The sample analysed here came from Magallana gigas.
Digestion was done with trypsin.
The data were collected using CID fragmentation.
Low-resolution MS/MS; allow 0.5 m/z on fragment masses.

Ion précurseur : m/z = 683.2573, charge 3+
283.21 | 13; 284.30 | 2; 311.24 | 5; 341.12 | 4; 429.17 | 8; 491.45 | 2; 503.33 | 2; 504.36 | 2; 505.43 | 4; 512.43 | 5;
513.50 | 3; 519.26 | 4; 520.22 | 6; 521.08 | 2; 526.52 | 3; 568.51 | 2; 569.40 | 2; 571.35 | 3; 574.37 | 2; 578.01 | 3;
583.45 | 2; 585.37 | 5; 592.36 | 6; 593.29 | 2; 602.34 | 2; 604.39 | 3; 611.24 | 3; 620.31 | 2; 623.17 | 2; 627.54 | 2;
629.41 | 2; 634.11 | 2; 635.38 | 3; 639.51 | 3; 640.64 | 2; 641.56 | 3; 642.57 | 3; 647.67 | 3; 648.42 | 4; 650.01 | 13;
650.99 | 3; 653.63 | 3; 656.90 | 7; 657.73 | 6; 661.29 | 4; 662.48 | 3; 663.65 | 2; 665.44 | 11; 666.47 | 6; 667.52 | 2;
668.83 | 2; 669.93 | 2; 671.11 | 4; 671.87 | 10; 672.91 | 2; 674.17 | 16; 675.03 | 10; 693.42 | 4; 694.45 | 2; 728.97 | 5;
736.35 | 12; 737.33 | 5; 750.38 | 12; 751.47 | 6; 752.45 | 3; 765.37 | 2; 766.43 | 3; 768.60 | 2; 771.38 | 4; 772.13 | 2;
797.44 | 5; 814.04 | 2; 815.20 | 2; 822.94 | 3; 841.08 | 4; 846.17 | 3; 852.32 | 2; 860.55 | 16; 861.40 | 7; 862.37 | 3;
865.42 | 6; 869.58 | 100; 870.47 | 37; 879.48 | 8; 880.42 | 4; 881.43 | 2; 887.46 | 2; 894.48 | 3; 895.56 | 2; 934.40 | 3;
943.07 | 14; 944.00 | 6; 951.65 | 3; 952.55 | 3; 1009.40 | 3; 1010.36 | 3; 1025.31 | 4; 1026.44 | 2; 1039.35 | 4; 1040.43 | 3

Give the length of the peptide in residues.
Its length is 16 residues.

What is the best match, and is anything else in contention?
YFGSHC(cam)QEC(cam)EGC(pam)DQEK
Confidence in the match: 0.90

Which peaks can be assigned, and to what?
869.58: y14 2+, 860.55: y14-H2O 2+, 943.07: y15 2+, 283.21: a2, 650.01: b10 2+, 750.38: y6, 879.48: y7, 592.36: b5, 751.47: y6 isotope, 311.24: b2, 519.26: y4, 693.42: y5, 1009.40: b8, 1010.36: b8 isotope, 593.29: b5 isotope, 694.45: y5 isotope

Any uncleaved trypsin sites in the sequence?
None were missed.